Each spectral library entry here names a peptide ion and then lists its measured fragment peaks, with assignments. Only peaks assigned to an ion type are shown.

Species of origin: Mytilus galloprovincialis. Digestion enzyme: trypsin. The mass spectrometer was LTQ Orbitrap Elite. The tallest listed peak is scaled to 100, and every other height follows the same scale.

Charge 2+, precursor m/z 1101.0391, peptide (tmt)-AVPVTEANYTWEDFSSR
169.133 (5) (VP-CO internal)
175.119 (9) (y1+)
197.128 (8) (VP internal)
230.170 (37) (whole tag)
273.212 (31) (a1+)
288.135 (5) (TW internal)
301.207 (100) (b1+)
315.131 (4) (EAN internal)
372.280 (27) (a2+)
400.276 (44) (b2+)
427.217 (7) (PVTE internal)
496.251 (46) (y4+)
596.396 (12) (b4+)
611.281 (11) (y5+)
697.446 (6) (b5+)
740.323 (6) (y6+)
1027.446 (14) (y8+)
1190.508 (13) (y9+)
1304.554 (10) (y10+)
1784.789 (9) (y15-NH3+)
1801.804 (71) (y15+)
Probability: 0.99

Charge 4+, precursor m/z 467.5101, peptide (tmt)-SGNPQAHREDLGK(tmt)
101.071 (2) (imm. Q)
110.071 (13) (imm. H)
198.124 (2) (PQ-CO internal)
209.103 (4) (AH internal)
226.119 (9) (PQ internal)
230.171 (28) (whole tag)
289.207 (4) (a1+)
317.203 (11) (b1+)
346.229 (6) (a2+)
374.224 (35) (b2+)
376.276 (33) (y1+)
433.297 (33) (y2+)
460.272 (36) (a3+)
471.241 (6) (b3-NH3+)
488.267 (100) (b3+)
494.249 (2) (AHRE internal)
533.800 (2) (y7-NH3++)
538.237 (5) (HRED internal)
542.311 (2) (y7++)
546.382 (18) (y3+)
633.341 (2) (y9-NH3++)
661.410 (7) (y4+)
713.376 (4) (b5+)
772.441 (3) (y5-H2O+)
790.450 (12) (y5+)
929.524 (7) (y6-NH3+)
1154.648 (14) (y8+)
1282.708 (9) (y9+)
Probability: 0.99